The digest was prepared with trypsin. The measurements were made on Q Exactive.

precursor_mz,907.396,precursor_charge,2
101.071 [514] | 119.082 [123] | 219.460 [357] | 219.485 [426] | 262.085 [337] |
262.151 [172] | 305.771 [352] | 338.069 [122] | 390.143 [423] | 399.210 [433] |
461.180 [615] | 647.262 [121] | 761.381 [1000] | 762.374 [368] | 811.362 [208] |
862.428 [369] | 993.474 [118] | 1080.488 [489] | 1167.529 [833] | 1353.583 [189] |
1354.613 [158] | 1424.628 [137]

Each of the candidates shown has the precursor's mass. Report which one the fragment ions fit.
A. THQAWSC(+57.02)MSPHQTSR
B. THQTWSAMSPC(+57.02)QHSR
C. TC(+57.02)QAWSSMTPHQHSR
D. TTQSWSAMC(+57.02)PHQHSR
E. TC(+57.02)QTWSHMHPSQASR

It is C, TC(+57.02)QAWSSMTPHQHSR.

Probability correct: 99%
Assignments: Imm-Q at 101.071 | b2 at 262.085 | y2 at 262.151 | b3 at 390.143 | y3 at 399.210 | b4 at 461.180 | b5 at 647.262 | y6 at 761.381 | y7 at 862.428 | y8 at 993.474 | y9 at 1080.488 | y10 at 1167.529 | y12 at 1424.628